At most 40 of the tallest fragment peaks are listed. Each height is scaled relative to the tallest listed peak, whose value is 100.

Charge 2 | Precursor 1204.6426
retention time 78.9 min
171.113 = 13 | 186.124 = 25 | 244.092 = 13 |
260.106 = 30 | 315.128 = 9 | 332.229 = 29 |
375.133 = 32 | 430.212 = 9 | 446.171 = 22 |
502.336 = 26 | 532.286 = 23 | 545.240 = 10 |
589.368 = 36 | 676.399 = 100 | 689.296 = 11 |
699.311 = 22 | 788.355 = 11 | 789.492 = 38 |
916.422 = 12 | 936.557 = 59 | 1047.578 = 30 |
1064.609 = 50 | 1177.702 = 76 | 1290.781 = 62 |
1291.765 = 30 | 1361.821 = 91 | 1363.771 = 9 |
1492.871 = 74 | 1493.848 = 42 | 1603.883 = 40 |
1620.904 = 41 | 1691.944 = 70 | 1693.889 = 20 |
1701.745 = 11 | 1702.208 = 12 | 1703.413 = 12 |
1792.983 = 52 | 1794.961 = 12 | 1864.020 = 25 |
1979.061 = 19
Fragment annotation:
171.113	b2
244.092	QD internal
260.106	MQ internal
315.128	QDA internal
332.229	y2
375.133	MQD internal
430.212	b4
446.171	AMQD internal
502.336	y4
545.240	b5
589.368	y5
676.399	y6
699.311	b7-H2O
788.355	b8
789.492	y7
916.422	b9
936.557	y8
1047.578	y9-NH3
1064.609	y9
1177.702	y10
1290.781	y11
1361.821	y12
1492.871	y13
1603.883	y14-NH3
1620.904	y14
1691.944	y15
1792.983	y16
1864.020	y17
1979.061	y18
Ranked matches:
#1 VAMQDATAQMALLQFISSGLK(cam)K - 0.60
#2 VAMQDATAQMALLQFISSGLKK(cam) - 0.15
The site of the modification is ambiguous.

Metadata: The sample was prepared from Drosophila melanogaster. Sample details: material: flight muscle. For digestion, trypsin was used. Note that the data were acquired on Q Exactive HF with HCD fragmentation.